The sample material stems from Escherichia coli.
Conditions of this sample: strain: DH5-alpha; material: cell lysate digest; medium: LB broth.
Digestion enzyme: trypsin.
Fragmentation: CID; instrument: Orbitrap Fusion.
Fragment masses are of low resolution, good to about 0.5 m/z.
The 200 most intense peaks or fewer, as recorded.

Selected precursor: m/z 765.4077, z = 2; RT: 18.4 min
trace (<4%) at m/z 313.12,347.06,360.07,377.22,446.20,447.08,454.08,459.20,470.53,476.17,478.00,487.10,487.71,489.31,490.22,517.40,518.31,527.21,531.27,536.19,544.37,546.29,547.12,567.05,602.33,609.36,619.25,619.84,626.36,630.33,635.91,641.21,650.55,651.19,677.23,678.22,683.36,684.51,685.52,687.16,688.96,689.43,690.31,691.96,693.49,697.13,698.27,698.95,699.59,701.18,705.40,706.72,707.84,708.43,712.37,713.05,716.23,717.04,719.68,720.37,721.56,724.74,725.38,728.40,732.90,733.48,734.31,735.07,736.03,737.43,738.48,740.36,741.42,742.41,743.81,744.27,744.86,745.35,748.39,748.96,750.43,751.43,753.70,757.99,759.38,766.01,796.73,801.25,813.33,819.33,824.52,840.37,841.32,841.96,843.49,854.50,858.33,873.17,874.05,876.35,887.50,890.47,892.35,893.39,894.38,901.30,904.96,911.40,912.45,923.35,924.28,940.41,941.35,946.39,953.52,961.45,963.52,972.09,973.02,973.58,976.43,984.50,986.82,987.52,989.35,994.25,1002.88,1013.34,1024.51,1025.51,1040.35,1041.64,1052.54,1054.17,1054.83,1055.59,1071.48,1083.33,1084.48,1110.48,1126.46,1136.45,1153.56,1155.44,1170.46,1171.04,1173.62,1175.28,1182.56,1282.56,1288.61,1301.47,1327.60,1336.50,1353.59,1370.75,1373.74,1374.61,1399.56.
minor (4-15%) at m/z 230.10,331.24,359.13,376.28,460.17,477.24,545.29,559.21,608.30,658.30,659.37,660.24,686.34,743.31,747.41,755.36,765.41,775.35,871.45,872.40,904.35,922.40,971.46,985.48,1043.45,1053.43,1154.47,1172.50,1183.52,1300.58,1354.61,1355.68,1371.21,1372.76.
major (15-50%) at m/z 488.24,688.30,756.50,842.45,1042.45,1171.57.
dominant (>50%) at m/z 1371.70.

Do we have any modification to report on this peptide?
Yes. To be listed: a TMT 6/10/11-plex tag on the N-terminus and a TMT 6/10/11-plex tag on K9.

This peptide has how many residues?
The peptide has 9 residues.

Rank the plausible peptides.
(tmt)-EEAESFMTK(tmt)
Match confidence: high

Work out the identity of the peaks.
p-H2O++ at 756.50, y5+ at 842.45, y7+ at 1042.45, b4+ at 688.30, y8+ at 1171.57, b2+ at 488.24, b7+ at 1053.43, y6+ at 971.46, y3+ at 608.30, y2+ at 477.24, b3+ at 559.21, b1+ at 359.13, b6+ at 922.40, b8+ at 1154.47, y1+ at 376.28, y4+ at 755.36, y8+ isotope at 1172.50, b5+ at 775.35, y7+ isotope at 1043.45, b6-H2O+ at 904.35, a1+ at 331.24, b8-H2O+ at 1136.45, y5+ isotope at 843.49, a6+ at 894.38, y6-H2O+ at 953.52, y8-H2O+ at 1153.56, y3+ isotope at 609.36, b1+ isotope at 360.07, b8+ isotope at 1155.44, b6+ isotope at 923.35, b2+ isotope at 489.31, y1+ isotope at 377.22

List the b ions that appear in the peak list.
b1, b2, b3, b4, b5, b6, b7 and b8.

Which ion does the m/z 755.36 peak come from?
m/z 755.36 = y4+; the last 4 residues (FMTK), charge 1+.

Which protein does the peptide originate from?
UPF0381 protein YiiS (yiiS, P32162), residues 38 to 46.